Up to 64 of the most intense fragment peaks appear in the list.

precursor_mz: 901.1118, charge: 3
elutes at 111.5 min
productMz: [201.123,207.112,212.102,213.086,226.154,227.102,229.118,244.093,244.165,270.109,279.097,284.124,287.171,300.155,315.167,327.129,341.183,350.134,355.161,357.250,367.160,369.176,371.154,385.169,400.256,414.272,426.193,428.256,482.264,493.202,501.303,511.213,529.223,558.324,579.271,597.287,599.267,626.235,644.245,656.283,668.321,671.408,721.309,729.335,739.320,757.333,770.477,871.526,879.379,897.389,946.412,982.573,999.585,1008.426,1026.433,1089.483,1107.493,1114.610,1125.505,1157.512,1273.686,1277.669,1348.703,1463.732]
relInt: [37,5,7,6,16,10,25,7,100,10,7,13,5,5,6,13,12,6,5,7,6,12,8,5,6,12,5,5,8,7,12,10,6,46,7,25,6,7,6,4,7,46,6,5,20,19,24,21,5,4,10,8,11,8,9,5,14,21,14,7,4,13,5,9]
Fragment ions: 244.17 y2+, 357.25 y3+, 414.27 y4+, 501.30 y5+, 558.32 y6+, 671.41 y7+, 770.48 y8+, 871.53 y9+, 999.59 y10+, 1114.61 y11+, 1277.67 y12+, 1348.70 y13+, 1463.73 y14+, 229.12 b2+, 599.27 b6+, 656.28 b7+, 757.33 b8+, 1026.43 b11+, 1125.51 b12+, 226.15 y2-H2O+, 355.16 b4-H2O+, 739.32 b8-H2O+, 1008.43 b11-H2O+, 1107.49 b12-H2O+, 201.12 a2+, 213.09 int PD, 227.10 int PE, 244.09 int DQ, 270.11 int PDG, 279.10 int YD, 284.12 int GPE, 300.16 int IDA, 315.17 int LGSG, 350.13 int DAY, 369.18 int PDGV, 371.15 int SGPE, 385.17 int PEGT, 482.26 int PDGVI, 597.29 int PDGVID
Top candidate: DISGPEGTPDGVIDAYDQTVLGSGLPK
Estimated confidence: 99%
PTMs: none
Precursor error: +0.2 ppm
Explained intensity: 79%
Bonds covered: 19 of 26
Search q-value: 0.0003
Measured neutral mass: 2700.314 Da
Residues whose order the peaks leave open: D1-I2, S3-E6, P9-G11, P26-K27

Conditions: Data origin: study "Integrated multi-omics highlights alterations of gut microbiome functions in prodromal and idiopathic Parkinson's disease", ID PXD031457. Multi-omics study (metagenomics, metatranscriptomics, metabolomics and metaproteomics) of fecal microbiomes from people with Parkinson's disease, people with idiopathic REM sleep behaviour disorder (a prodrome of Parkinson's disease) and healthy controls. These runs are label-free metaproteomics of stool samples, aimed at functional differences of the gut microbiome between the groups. Experimental condition: organism: human gut metagenome; material: feces. Digestion: trypsin. These spectra were measured on Q Exactive HF.